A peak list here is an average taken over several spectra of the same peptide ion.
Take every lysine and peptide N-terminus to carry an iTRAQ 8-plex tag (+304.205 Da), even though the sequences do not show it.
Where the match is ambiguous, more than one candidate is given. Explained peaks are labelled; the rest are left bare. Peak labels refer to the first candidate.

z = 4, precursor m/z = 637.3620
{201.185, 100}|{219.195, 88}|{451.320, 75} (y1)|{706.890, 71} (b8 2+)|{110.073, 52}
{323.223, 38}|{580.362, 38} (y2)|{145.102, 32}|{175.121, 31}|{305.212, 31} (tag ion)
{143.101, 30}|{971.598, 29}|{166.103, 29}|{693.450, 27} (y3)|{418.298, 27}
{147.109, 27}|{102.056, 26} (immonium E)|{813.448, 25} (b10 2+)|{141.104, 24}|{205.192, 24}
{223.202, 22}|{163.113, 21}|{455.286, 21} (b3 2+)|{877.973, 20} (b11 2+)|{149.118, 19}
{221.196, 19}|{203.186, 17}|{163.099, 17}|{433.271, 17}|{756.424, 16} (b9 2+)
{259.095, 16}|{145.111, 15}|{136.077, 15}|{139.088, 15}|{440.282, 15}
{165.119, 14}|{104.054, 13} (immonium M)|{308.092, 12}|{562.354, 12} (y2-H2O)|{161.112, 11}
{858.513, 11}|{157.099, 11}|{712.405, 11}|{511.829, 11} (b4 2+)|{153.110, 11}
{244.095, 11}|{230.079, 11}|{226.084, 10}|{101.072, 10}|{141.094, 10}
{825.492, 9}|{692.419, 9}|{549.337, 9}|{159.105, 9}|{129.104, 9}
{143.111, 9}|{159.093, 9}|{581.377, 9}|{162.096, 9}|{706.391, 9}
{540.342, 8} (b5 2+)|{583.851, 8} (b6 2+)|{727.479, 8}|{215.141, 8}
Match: GKDLGSMDVNEVIEK
Confidence: 0.99
Competing matches: n/a
PTMs: only the fixed ones | Calculated monoisotopic mass: 2545.4190 Da | Share of listed intensity explained: 29% | Bond coverage: 11 of 14 | Order not shown by the fragments: G1-D3, M7-D8

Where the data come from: Biological source: Escherichia coli. Fragmentation type: HCD.